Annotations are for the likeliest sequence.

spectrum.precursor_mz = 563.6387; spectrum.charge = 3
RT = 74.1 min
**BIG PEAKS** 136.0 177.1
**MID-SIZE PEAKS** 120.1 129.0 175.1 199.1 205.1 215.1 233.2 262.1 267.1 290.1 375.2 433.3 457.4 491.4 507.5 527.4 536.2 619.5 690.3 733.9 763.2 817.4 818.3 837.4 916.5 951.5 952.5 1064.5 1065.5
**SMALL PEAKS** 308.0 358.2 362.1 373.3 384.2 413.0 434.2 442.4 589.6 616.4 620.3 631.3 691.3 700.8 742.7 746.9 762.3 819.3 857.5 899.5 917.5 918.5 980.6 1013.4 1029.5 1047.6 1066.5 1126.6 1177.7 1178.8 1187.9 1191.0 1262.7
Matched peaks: y3 362.1; y4 433.3; y6 619.5; y7 690.3; y8 837.4; y9 951.5; y10 1064.5; y11 1177.7; y11++ 589.6; y14++ 742.7; b2 205.1; b3 262.1; b10++ 536.2; y1-H2O 129.0; y10-NH3 1047.6; y14-H2O++ 733.9; b9-H2O++ 491.4; a2 177.1; imm. F 120.1; imm. Y 136.0; y7 M+1 691.3; y9 M+1 952.5; y10 M+1 1065.5
Plausible peptides:
1) GFGSYLLNFASVASKK (99%)
Mods: none | Formula: C79H121N19O22 | Calculated mass: 1687.8934 Da | Intensity explained: 50% | Cleavages seen: 10 of 15 | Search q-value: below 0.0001 | Neutral mass: 1687.894 Da | Residues the ladder does not order: G1-F2, S4-Y5, S11-V12, S14-K16

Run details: In terms of species, the sample is from Xenopus laevis. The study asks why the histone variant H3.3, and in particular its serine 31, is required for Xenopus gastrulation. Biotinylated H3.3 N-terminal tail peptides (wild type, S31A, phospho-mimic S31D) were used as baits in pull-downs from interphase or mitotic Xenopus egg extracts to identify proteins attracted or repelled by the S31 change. The sample: material: egg extract; extract: biotinylated H3.3 N-terminal tail peptide pull-down, streptavidin beads. Proteins were digested with trypsin. Which instrument and fragmentation? Orbitrap Fusion and HCD. Fragment masses are of low resolution, good to about 0.5 m/z.